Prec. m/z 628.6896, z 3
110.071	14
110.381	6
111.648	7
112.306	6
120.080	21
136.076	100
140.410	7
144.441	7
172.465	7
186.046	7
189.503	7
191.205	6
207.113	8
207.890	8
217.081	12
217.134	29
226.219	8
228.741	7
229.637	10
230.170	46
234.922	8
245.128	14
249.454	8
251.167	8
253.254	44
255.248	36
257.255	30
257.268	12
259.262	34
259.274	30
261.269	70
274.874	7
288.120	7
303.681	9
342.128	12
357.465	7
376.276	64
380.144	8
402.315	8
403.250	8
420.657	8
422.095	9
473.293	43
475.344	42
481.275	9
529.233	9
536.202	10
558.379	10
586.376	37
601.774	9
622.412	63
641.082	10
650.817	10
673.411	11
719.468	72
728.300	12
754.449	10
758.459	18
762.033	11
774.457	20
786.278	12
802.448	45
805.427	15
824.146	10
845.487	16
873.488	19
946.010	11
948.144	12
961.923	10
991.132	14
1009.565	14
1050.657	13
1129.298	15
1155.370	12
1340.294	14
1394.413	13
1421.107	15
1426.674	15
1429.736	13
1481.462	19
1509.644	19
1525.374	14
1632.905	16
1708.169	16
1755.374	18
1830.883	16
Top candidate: DK[+229.1629]LSEAYEPFVK[+229.1629]
Posterior probability: 99%
Chemical formula: C82[13C]8H140N16[15N]2O25
Monoisotopic mass: 1883.0446 Da
Precursor error: +1.3 ppm
Matched intensity: 38%
Backbone bonds with an ion: 9 of 11
From protein: Heat shock 70kDa protein 4 (MGAL_10B001456, A0A8B6HQH7)
Peak identities:
120.080 Imm-F
136.076 Imm-Y
230.170 whole tag
288.120 SEA internal
376.276 y1
473.293 b2
475.344 y2
558.379 a3
586.376 b3
622.412 y3
673.411 b4
719.468 y4
774.457 a5
802.448 b5
873.488 b6

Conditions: Biological source: Mytilus galloprovincialis. Sample details: run type: fraction series; material: hemocytes; tmt mix: 5 control and 5 Vibrio splendidus infected pools; fraction: high pH fraction 4. The proteins underwent trypsin digestion. Note that the instrument was LTQ Orbitrap Elite.